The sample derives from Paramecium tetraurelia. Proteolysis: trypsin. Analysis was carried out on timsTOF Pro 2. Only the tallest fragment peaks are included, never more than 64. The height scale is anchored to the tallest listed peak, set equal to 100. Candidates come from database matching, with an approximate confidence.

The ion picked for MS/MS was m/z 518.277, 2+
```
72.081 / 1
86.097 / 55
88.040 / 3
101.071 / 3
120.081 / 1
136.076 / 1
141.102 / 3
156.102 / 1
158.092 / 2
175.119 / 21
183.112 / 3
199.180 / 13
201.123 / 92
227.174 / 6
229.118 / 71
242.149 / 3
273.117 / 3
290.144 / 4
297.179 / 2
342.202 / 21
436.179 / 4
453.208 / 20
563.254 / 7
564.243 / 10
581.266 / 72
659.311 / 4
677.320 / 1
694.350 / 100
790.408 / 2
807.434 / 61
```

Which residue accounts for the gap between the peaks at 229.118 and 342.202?
The separation is 113.084, consistent with leucine or isoleucine (L/I) at residue mass 113.084.

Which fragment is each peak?
175.119 (y1); 290.144 (y2); 453.208 (y3); 581.266 (y4); 694.350 (y5); 807.434 (y6); 229.118 (b2); 342.202 (b3); 158.092 (y1-NH3); 273.117 (y2-NH3); 436.179 (y3-NH3); 563.254 (y4-H2O); 564.243 (y4-NH3); 677.320 (y5-NH3); 790.408 (y6-NH3); 88.040 (a1); 201.123 (a2); 199.180 (int. LL-CO); 227.174 (int. LL); 242.149 (int. LQ); 86.097 (imm(L/I)); 101.071 (imm(Q)); 136.076 (imm(Y))

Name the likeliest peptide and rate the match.
- DLLLQYDR (99%)

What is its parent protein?
Small ribosomal subunit protein uS9 (GSPATT00004526001, A0BD15), residues 744 to 751 (not unique: other genes encoding it, 4).

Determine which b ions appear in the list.
b2 and b3.

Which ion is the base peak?
m/z 694.350 = y5; the last 5 residues (LQYDR), charge 1+.